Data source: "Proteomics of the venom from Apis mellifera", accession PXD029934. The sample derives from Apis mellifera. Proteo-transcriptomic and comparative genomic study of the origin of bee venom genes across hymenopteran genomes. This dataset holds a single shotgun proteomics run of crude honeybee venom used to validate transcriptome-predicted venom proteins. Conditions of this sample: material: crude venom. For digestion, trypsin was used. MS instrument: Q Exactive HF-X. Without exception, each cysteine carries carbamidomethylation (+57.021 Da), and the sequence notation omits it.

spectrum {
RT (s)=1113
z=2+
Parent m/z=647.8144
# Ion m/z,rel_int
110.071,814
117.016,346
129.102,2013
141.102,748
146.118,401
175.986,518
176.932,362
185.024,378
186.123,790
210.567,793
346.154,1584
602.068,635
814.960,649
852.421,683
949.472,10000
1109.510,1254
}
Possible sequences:
* GKCPSNEIFSR (0.90)
Chemical formula: C54H87N17O18S; Error: +0.5 ppm; Matched intensity: 65%; Cleavages seen: 3 of 10; Protein: Allergen Api m 6.03 / Api m 6.04 (P83563); Residues: 35-45; Species: Apis mellifera; Neutral mass: 1293.614 Da; Order taken from the database: G1-K2, S5-R11
Assigned peaks: 186.123 b2+ | 346.154 b3+ | 852.421 y7+ | 949.472 y8+ | 1109.510 y9+